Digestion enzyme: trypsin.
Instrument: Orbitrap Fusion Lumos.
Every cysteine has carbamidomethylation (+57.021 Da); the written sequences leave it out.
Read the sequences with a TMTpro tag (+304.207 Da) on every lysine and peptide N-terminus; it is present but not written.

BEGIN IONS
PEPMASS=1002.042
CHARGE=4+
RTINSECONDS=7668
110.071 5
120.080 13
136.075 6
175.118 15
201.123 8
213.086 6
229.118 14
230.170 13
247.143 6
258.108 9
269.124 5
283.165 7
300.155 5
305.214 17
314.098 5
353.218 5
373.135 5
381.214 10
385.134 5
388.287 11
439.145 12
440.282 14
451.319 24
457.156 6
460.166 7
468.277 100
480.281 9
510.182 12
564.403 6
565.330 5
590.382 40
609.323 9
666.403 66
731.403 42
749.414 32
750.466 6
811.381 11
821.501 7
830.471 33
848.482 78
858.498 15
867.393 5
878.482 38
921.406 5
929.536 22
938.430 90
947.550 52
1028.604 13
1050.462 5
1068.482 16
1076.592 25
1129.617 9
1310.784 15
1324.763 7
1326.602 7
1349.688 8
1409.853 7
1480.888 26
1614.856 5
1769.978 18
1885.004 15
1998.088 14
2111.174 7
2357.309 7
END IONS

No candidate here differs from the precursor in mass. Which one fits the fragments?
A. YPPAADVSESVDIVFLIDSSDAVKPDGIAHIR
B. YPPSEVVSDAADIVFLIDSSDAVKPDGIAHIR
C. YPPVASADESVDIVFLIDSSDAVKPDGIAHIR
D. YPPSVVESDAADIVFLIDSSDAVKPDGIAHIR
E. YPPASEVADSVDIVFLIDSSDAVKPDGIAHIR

Answer D: YPPSVVESDAADIVFLIDSSDAVKPDGIAHIR. For the b and y ions, the match counts are 14 for A, 17 for B, 14 for C, 19 for D and 14 for E.

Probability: 0.99
Peak identities: 110.07 (H immonium) | 120.08 (F immonium) | 136.08 (Y immonium) | 175.12 (y1) | 201.12 (VE-CO internal) | 213.09 (PD internal) | 229.12 (VE internal) | 247.14 (VF internal) | 258.11 (DAA internal) | 300.16 (ADI internal) | 305.21 (intact tag) | 373.14 (DAAD internal) | 381.21 (PPSV internal) | 440.28 (a1) | 468.28 (b1) | 480.28 (PPSVV internal) | 565.33 (b2) | 609.32 (PPSVVE internal) | 666.40 (y6) | 731.40 (b4-H2O) | 749.41 (b4) | 830.47 (b5-H2O) | 848.48 (b5) | 878.48 (y8) | 929.54 (b6-H2O) | 947.55 (b6) | 1076.59 (b7) | 1129.62 (y18^2) | 1310.78 (y9) | 1349.69 (b10) | 1409.85 (y10) | 1480.89 (y11) | 1769.98 (y14) | 1885.00 (y15) | 1998.09 (y16) | 2111.17 (y17) | 2357.31 (y19)